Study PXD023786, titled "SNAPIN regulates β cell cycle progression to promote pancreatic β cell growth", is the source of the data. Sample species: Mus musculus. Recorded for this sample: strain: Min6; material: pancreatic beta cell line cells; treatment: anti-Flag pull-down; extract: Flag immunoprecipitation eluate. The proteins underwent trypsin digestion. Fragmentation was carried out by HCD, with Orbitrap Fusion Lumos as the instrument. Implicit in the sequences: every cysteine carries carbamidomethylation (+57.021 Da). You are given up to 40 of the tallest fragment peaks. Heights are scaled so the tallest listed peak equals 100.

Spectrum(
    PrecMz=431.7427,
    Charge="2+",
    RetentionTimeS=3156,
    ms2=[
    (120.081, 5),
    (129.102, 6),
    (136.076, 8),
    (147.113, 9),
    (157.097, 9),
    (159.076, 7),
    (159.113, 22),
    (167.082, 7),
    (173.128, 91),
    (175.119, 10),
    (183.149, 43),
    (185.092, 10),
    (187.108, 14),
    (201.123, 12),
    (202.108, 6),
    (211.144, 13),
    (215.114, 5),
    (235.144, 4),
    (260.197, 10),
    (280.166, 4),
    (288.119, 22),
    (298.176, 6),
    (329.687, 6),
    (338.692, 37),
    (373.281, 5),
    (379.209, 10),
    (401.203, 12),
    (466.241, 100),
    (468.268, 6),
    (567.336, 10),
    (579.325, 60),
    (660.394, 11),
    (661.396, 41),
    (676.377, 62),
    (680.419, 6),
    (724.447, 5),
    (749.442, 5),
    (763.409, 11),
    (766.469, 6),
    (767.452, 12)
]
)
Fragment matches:
y1 +R: 175.119
y3 +FG: 379.209
y4 +S: 466.241
y5 +L: 579.325
y6 +P: 676.377
y6++: 338.692
y7 +S: 763.409
b2 +VS: 187.108
y2-NH3: 215.114
y6-H2O++: 329.687
a2: 159.113
internal SP-CO: 157.097
internal SP-H2O: 167.082
internal LS-CO: 173.128
internal PL-CO: 183.149
internal SP: 185.092
internal LS: 201.123
internal PL: 211.144
internal SPL-H2O: 280.166
internal SPL: 298.176
immonium F: 120.081
Candidate: VSPLSFGR, 99%
Modified residues: none
Molecular formula: C39H63N11O11
Precursor error: -0.0 ppm
Intensity explained: 74%
From protein: Caveolae-associated protein 2 (Cavin2, Q63918)
Measured neutral mass: 861.471 Da
Residues the ladder does not order: F6-G7